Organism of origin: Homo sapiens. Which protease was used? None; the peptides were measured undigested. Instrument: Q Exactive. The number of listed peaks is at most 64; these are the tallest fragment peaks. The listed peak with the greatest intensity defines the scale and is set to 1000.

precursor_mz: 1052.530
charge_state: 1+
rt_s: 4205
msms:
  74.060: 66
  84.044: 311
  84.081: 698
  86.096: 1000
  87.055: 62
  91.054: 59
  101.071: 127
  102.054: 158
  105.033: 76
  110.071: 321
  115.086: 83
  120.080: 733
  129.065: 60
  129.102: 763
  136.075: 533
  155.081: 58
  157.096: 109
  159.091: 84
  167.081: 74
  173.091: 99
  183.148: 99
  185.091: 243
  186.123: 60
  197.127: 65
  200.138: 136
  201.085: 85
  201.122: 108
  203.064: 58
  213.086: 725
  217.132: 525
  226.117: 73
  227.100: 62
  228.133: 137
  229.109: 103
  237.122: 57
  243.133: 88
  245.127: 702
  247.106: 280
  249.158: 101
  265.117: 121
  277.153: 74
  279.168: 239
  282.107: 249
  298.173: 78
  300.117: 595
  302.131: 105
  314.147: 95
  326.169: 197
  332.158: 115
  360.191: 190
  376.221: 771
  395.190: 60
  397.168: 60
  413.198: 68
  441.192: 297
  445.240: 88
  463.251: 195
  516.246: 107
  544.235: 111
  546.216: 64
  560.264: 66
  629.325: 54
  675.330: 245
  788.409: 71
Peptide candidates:
* YTLPDSPFL [very strong, 99%]
Share of listed intensity explained: 42%
Protein: Galactoside alpha-(1,2)-fucosyltransferase 2 (FUT2, Q10981)
Position in protein: 309-317
Order not shown by the fragments: Y1-T2, P4-D5, F8-L9
Peak labels: 74.060 [immonium T] | 86.096 [immonium L/I] | 120.080 [immonium F] | 136.075 [immonium Y] | 237.122 [a2] | 265.117 [b2] | 279.168 [y2] | 282.107 [int. PDS-H2O] | 300.117 [int. PDS] | 314.147 [int. SPF-H2O] | 326.169 [int. LPD] | 332.158 [int. SPF] | 376.221 [y3] | 397.168 [int. PDSP] | 413.198 [int. LPDS] | 445.240 [y4-H2O] | 463.251 [y4] | 544.235 [int. PDSPF] | 560.264 [y5-H2O] | 675.330 [y6] | 788.409 [y7]